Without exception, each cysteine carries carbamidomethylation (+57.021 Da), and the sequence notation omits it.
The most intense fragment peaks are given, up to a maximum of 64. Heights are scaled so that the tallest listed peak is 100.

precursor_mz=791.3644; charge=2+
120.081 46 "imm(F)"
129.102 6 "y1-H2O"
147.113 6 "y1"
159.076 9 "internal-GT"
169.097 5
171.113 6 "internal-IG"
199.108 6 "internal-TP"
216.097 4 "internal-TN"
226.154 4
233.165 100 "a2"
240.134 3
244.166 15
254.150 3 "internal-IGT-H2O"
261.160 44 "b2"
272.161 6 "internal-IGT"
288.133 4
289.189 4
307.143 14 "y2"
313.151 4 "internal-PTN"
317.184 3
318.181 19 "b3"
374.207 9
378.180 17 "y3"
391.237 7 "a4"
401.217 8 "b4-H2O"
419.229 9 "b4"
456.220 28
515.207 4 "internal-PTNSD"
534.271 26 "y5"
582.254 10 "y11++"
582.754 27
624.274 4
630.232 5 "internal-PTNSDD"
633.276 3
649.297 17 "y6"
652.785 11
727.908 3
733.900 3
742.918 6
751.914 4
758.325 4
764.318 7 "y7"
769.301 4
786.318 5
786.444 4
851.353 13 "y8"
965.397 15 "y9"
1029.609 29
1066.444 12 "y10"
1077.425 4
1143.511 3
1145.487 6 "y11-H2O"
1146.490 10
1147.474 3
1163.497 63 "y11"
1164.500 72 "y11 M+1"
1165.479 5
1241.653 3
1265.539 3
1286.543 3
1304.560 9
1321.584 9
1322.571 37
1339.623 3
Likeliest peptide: FIGTPTNSDDGVACK (confidence 99%)
Modified residues: only the fixed ones
Share of listed intensity explained: 67%
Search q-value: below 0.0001
Organism: Sordaria macrospora
Order taken from the database: F1-I2, G11-V12

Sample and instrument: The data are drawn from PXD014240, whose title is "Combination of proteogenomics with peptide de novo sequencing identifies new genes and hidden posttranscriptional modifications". Species of origin: Sordaria macrospora. Experimental condition: strain: R19027 (wild type); genotype: wild type; genome: PRJNA391581; material: mycelium; time: 7 days; medium: BMM liquid medium; method: trypsin digestion, pH 8. Cleavage enzyme: trypsin.